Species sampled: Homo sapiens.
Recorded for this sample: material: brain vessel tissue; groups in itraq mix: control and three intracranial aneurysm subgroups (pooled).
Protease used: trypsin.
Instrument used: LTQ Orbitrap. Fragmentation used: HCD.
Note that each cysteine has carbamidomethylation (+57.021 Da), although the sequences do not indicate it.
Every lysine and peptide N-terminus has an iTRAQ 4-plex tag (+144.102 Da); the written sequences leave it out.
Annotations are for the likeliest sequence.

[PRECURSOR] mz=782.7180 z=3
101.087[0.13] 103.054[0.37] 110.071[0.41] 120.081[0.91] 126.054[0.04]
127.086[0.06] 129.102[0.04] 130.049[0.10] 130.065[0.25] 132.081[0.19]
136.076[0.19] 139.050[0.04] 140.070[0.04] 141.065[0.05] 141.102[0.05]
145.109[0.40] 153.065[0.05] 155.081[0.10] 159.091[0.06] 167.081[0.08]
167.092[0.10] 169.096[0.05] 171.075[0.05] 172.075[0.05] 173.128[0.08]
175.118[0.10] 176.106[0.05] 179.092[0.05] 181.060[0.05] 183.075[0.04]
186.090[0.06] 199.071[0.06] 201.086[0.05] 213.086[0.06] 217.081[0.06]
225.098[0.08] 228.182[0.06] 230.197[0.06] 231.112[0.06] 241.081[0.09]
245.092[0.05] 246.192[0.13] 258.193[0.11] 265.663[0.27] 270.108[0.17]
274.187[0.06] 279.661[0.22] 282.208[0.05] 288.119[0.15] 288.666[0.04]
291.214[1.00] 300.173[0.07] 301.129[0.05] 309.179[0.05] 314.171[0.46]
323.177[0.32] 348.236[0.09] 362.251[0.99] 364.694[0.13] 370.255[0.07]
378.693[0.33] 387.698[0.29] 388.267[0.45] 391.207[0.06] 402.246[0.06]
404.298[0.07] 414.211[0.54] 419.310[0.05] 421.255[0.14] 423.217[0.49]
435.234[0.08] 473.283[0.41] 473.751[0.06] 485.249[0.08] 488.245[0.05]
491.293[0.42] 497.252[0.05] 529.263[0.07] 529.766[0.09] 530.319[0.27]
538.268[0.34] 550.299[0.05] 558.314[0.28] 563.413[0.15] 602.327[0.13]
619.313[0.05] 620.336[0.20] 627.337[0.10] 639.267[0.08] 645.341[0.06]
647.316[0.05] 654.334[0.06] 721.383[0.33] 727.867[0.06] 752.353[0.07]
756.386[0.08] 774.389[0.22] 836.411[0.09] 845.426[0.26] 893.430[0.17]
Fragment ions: 110.071 [immonium H], 120.081 [immonium F], 136.076 [immonium Y], 145.109 [whole tag], 183.075 [internal-EA-H2O], 199.071 [internal-SE-H2O], 201.086 [internal-EA], 217.081 [internal-SE], 225.098 [internal-HS], 230.197 [a(1)], 258.193 [b(1)], 270.108 [internal-SEA-H2O], 274.187 [y(1)-NH3], 279.661 [b(3)++], 288.119 [internal-SEA], 291.214 [y(1)], 301.129 [internal-YH], 314.171 [b(4)-H2O++], 323.177 [b(4)++], 362.251 [y(2)], 378.693 [b(5)-H2O++], 387.698 [b(5)++], 414.211 [b(6)-H2O++], 421.255 [b(2)], 423.217 [b(6)++], 473.283 [y(3)-H2O], 491.293 [y(3)], 530.319 [a(3)], 538.268 [b(8)-H2O++], 558.314 [b(3)], 602.327 [y(4)-H2O], 620.336 [y(4)], 627.337 [b(4)-H2O], 645.341 [b(4)], 721.383 [y(5)], 774.389 [b(5)], 836.411 [y(6)], 845.426 [b(6)], 893.430 [y(7)]
Candidate peptides:
#1 LYHSEAFTVNFGDTEEAK: 99%
Monoisotopic mass: 2345.1419 Da
Matched intensity: 67%
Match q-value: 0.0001
Protein: Alpha-1-antitrypsin (SERPINA1, P01009)
Order not fixed by the main ion series: F7-F11